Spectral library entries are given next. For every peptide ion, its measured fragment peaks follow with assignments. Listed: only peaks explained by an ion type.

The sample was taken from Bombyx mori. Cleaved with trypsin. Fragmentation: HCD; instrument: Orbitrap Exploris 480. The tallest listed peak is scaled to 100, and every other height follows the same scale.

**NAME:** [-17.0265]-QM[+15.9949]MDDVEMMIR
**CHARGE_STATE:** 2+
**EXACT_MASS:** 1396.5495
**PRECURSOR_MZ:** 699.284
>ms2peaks
158.09 = 4 "y1-NH3",
175.12 = 56 "y1",
195.08 = 41 "b2-CH4SO",
231.08 = 4 "a2",
247.08 = 9 "internal MD",
259.08 = 100 "b2",
271.18 = 9 "y2-NH3",
288.20 = 25 "y2",
362.10 = 39 "internal MDD",
390.12 = 18 "b3",
402.22 = 5 "y3-NH3",
419.24 = 29 "y3",
441.15 = 4 "b4-CH4SO",
505.14 = 16 "b4",
550.29 = 47 "y4",
556.17 = 6 "b5-CH4SO",
602.16 = 5 "b5-H2O",
620.17 = 28 "b5",
661.32 = 8 "y5-H2O",
679.33 = 90 "y5",
719.24 = 7 "b6",
778.40 = 49 "y6",
893.42 = 50 "y7",
990.44 = 6 "y8-H2O",
1008.45 = 48 "y8",
1121.48 = 6 "y9-H2O",
1139.49 = 30 "y9"
Confidence in the match: confident, 99%